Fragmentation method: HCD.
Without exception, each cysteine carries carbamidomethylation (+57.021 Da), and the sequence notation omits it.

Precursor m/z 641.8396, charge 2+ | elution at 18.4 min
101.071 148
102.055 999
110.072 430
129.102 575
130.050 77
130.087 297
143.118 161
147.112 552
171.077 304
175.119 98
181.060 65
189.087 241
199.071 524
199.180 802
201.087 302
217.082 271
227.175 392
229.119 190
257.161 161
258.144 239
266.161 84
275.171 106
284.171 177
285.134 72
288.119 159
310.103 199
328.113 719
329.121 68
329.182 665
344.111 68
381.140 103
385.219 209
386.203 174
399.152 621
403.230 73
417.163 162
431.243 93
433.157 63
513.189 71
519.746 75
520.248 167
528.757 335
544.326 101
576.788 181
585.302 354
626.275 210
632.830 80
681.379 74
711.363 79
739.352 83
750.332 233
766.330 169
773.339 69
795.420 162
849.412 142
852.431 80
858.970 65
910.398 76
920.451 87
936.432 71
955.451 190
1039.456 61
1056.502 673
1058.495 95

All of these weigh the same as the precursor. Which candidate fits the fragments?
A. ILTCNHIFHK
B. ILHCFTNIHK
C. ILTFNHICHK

Candidate A.

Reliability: 0.99
Assigned peaks: 110.07 [immonium H] | 129.10 [y1-H2O] | 130.09 [y1-NH3] | 147.11 [y1] | 199.18 [a2] | 227.18 [b2] | 266.16 [y2-H2O] | 284.17 [y2] | 431.24 [y3] | 513.19 [int(TCNH)] | 519.75 [y8-H2O(2+)] | 520.25 [y8-NH3(2+)] | 528.76 [y8(2+)] | 544.33 [y4] | 576.79 [y9-NH3(2+)] | 585.30 [y9(2+)] | 632.83 [p-H2O(2+)] | 681.38 [y5] | 711.36 [a6] | 739.35 [b6] | 795.42 [y6] | 852.43 [b7] | 955.45 [y7] | 1056.50 [y8]